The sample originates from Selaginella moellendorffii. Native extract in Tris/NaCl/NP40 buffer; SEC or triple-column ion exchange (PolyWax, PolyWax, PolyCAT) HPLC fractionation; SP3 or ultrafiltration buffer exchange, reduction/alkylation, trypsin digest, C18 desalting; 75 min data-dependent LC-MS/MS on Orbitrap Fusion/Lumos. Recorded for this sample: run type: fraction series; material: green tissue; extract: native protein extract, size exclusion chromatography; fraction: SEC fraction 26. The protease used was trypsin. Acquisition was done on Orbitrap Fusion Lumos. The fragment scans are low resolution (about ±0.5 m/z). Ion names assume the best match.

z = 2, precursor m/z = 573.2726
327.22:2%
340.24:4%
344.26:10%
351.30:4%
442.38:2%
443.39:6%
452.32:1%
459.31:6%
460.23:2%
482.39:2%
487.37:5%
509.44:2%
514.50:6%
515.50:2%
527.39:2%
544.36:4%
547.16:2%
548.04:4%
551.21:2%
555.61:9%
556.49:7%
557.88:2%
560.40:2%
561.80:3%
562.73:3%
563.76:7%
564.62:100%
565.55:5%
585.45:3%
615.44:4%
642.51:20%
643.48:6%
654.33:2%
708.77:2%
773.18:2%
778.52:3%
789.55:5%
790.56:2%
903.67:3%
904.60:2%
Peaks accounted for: 351.30: y3; 514.50: y4; 585.45: y5; 642.51: y6; 789.55: y7; 903.67: y8; 340.24: b3-NH3; 487.37: b4-NH3; 544.36: b5-NH3; 615.44: b6-NH3; 778.52: b7-NH3; 564.62: prec-H2O^2; 515.50: y4+i; 643.48: y6+i; 790.56: y7+i; 904.60: y8+i
Rank 1: QNNFGAYGFK [very strong, 99%]
Molecular formula: C53H72N14O15; Theoretical neutral mass: 1144.5302 Da; Intensity explained: 67%; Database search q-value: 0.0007; Protein match: SGNH hydrolase-type esterase domain-containing protein (SELMODRAFT_75536, D8QQZ7); Protein positions: 279-288; Order taken from the database: Q1-N2, G8-K10